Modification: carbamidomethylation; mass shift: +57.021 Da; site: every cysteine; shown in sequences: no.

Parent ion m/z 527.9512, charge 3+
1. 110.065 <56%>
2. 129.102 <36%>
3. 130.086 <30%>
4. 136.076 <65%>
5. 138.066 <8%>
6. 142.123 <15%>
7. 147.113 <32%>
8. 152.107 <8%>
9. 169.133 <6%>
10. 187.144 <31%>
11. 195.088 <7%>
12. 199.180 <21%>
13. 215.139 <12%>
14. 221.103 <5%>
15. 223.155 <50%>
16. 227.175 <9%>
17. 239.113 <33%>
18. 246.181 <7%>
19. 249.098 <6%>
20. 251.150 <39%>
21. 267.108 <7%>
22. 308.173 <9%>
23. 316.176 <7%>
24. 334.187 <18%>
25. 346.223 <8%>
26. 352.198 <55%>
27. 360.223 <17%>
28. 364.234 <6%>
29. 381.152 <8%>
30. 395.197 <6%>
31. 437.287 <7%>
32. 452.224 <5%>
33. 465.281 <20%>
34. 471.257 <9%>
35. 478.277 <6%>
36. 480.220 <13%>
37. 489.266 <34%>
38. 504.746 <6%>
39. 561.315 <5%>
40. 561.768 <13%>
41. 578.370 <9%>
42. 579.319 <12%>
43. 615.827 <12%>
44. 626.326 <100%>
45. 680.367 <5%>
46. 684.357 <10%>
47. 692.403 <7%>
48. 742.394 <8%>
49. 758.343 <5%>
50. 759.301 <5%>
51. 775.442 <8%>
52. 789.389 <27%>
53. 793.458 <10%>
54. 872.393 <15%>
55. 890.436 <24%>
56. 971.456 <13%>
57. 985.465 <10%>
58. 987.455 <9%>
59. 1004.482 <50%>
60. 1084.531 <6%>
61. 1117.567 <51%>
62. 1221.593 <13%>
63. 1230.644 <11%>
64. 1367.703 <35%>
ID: LTHIINTYHENVK
Conf.: almost certain
Mods: none
Mass error: +0.4 ppm
Intensity explained: 79%
Cleavages seen: 11 of 12
Protein match: Glycerol-3-phosphate dehydrogenase [NAD(+)] (SMACR_01427, A0A8S8ZVL7)
Order taken from the database: L1-T2
Labelled peaks:
1. 110.065 <56%> [?]
2. 129.102 <36%> [y1-H2O]
3. 130.086 <30%> [y1-NH3]
4. 136.076 <65%> [immonium Y]
5. 138.066 <8%> [?]
6. 142.123 <15%> [?]
7. 147.113 <32%> [y1]
8. 152.107 <8%> [?]
9. 169.133 <6%> [?]
10. 187.144 <31%> [a2]
11. 195.088 <7%> [?]
12. 199.180 <21%> [internal-II-CO]
13. 215.139 <12%> [b2]
14. 221.103 <5%> [internal-TH-H2O]
15. 223.155 <50%> [internal-HI-CO]
16. 227.175 <9%> [internal-II]
17. 239.113 <33%> [internal-TH]
18. 246.181 <7%> [y2]
19. 249.098 <6%> [internal-HE-H2O]
20. 251.150 <39%> [internal-HI]
21. 267.108 <7%> [internal-HE]
22. 308.173 <9%> [?]
23. 316.176 <7%> [?]
24. 334.187 <18%> [b3-H2O]
25. 346.223 <8%> [?]
26. 352.198 <55%> [b3]
27. 360.223 <17%> [y3]
28. 364.234 <6%> [internal-HII]
29. 381.152 <8%> [internal-HEN]
30. 395.197 <6%> [y6++]
31. 437.287 <7%> [a4]
32. 452.224 <5%> [?]
33. 465.281 <20%> [b4]
34. 471.257 <9%> [y4-H2O]
35. 478.277 <6%> [internal-HIIN]
36. 480.220 <13%> [internal-HENV]
37. 489.266 <34%> [y4]
38. 504.746 <6%> [?]
39. 561.315 <5%> [?]
40. 561.768 <13%> [?]
41. 578.370 <9%> [b5]
42. 579.319 <12%> [?]
43. 615.827 <12%> [y10++]
44. 626.326 <100%> [y5]
45. 680.367 <5%> [?]
46. 684.357 <10%> [y11++]
47. 692.403 <7%> [b6]
48. 742.394 <8%> [?]
49. 758.343 <5%> [?]
50. 759.301 <5%> [?]
51. 775.442 <8%> [b7-H2O]
52. 789.389 <27%> [y6]
53. 793.458 <10%> [b7]
54. 872.393 <15%> [?]
55. 890.436 <24%> [y7]
56. 971.456 <13%> [?]
57. 985.465 <10%> [?]
58. 987.455 <9%> [y8-NH3]
59. 1004.482 <50%> [y8]
60. 1084.531 <6%> [?]
61. 1117.567 <51%> [y9]
62. 1221.593 <13%> [?]
63. 1230.644 <11%> [y10]
64. 1367.703 <35%> [y11]

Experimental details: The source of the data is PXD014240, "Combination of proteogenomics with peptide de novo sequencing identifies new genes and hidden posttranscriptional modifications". Organism of origin: Sordaria macrospora. The sample: strain: R19027 (wild type); genotype: wild type; genome: PRJNA391581; material: mycelium; time: 7 days; medium: BMM liquid medium; method: trypsin digestion, pH 8. Proteolytic enzyme: trypsin.